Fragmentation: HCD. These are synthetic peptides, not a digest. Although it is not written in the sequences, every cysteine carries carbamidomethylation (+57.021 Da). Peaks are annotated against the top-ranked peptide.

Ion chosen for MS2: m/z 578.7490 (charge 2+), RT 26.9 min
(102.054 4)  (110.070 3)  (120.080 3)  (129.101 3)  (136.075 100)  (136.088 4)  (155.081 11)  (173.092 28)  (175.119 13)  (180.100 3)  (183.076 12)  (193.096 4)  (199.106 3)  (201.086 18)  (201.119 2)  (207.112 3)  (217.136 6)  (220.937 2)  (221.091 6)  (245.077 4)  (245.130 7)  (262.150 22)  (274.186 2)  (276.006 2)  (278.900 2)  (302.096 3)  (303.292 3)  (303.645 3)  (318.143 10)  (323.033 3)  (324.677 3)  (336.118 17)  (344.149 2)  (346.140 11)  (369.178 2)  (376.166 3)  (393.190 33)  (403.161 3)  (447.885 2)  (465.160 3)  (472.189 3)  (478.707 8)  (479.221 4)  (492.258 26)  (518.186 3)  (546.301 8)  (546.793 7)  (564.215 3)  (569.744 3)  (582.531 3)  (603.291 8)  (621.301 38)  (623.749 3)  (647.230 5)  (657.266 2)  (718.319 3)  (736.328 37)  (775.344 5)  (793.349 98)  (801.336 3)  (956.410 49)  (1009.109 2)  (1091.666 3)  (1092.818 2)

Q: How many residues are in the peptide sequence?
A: Residues: 10.

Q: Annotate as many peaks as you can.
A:
ion	m/z
a1	102.054
imm. Y	136.075
a2	173.092
y1	175.119
b2-H2O	183.076
int YG-CO	193.096
b2	201.086
int YG	221.091
int DE	245.077
y2	262.150
int GDE	302.096
int YGD	336.118
b3-H2O	346.140
y3-NH3	376.166
y3	393.190
b4-H2O	403.161
int YGDE	465.160
y8^2	478.707
y4	492.258
b5-H2O	518.186
parent-H2O^2	569.744
y5-H2O	603.291
y5	621.301
b6-H2O	647.230
y6-H2O	718.319
y6	736.328
y7-H2O	775.344
y7	793.349
y8	956.410

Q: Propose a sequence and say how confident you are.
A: EAYGDEVMSR
Posterior probability: 0.99

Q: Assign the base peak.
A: The ion imm. Y gives the peak at m/z 136.075; it corresponds to the immonium ion of tyrosine.

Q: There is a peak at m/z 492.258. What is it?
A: m/z 492.258 corresponds to y4, i.e. the last 4 residues (VMSR), charge 1+.